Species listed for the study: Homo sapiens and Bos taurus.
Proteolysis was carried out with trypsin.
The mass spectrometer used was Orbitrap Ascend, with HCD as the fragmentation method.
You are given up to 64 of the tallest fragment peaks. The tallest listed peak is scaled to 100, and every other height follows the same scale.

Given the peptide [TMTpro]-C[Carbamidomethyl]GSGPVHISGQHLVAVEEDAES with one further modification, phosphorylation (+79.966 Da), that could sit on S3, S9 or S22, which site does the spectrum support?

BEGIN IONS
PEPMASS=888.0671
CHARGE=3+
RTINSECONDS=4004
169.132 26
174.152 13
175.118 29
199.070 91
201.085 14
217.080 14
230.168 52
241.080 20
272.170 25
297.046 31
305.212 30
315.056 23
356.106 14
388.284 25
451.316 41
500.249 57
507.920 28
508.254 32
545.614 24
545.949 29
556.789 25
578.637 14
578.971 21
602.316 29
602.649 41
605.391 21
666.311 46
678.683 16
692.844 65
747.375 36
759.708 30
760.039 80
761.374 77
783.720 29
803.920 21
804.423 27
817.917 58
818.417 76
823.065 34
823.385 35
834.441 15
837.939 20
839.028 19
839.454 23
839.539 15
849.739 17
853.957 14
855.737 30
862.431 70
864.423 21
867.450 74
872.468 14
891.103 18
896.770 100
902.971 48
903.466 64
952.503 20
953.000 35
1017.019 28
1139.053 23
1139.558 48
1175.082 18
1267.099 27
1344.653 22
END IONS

Evidence: b11++ at 692.844, b12++ at 761.374 and b14++ at 867.450. Fits S22. Does not fit S9. The site that agrees with b12++ at 761.374, b6 at 862.431 and b14++ at 867.450 is S22 and not S3. The modification is on S22: [TMTpro]-C[Carbamidomethyl]GSGPVHISGQHLVAVEEDAES[Phospho].

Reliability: almost certain
Peak labels: 315.056 is y2; 666.311 is b4; 862.431 is b6; 500.249 is b7++; 556.789 is b8++; 692.844 is b11++; 761.374 is b12++; 817.917 is b13++; 867.450 is b14++; 902.971 is b15++; 952.503 is b16++; 1017.019 is b17++; 1139.053 is b19++; 217.080 is y2-H3PO4; 297.046 is y2-H2O; 834.441 is a6; 305.212 is intact tag; 818.417 is b13++ isotope; 903.466 is b15++ isotope; 953.000 is b16++ isotope; 1139.558 is b19++ isotope